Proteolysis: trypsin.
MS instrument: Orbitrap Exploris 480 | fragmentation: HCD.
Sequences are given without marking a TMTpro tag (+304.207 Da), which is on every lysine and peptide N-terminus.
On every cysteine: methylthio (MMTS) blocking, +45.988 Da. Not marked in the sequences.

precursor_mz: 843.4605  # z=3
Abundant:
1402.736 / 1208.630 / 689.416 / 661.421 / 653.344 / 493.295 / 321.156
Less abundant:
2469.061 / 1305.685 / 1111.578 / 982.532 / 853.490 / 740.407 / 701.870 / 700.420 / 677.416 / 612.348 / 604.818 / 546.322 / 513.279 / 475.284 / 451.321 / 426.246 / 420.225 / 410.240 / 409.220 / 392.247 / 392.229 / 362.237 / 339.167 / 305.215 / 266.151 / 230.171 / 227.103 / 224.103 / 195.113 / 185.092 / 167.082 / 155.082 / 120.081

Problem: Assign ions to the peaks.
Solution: 426.246 (y4), 513.279 (y5 +S), 612.348 (y6 +V), 740.407 (y7 +Q), 853.490 (y8 +L), 982.532 (y9 +E), 1111.578 (y10 +E), 1208.630 (y11 +P), 604.818 (y11 2+), 1305.685 (y12 +P), 653.344 (y12 2+), 1402.736 (y13 +P), 701.870 (y13 2+), 392.247 (b1 +S), 493.295 (b2 +T), 689.416 (b4 +PV), 409.220 (y4-NH3), 475.284 (b2-H2O), 661.421 (a4), 155.082 (int. PG), 167.082 (int. PS-H2O), 185.092 (int. PS), 195.113 (int. PP), 227.103 (int. PE), 339.167 (int. PGPS), 305.215 (whole tag)

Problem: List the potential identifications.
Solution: STPVPGPSVPPPEELQVSPGPR, firm, 99%

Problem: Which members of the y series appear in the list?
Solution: y4, y5, y6, y7, y8, y9, y10, y11, y12 and y13.

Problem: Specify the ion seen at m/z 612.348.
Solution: m/z 612.348 = y6; the last 6 residues (VSPGPR), charge 1+.